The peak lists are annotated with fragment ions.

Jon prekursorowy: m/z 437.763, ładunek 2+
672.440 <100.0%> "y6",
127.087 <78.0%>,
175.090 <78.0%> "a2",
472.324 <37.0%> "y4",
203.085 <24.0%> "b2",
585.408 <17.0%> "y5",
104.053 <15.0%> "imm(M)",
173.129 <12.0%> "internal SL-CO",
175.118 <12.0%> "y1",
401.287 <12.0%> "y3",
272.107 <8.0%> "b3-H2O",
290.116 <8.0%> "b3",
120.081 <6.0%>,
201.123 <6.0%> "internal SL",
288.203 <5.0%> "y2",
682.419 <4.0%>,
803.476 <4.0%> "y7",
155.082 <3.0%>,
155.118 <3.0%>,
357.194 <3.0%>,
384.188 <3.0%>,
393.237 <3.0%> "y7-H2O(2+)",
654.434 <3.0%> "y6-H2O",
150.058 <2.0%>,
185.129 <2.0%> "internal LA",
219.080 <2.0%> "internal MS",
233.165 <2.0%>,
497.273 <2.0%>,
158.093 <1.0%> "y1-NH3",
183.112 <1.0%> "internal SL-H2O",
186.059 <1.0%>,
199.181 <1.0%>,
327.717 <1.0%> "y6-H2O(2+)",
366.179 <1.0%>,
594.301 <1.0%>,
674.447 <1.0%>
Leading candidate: AMSLAILR, high, 99%
Modified residues: none | Elemental formula: C38H71N11O10S | Intensity explained: 76% | Bond coverage: 7 of 7 | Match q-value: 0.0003 | Neutral mass: 873.511 Da | Specificity: one end was not made by the enzyme

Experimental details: Origin (species): Mus musculus. Sample conditions: material: brain. Proteolysis: trypsin. The instrument was Q Exactive.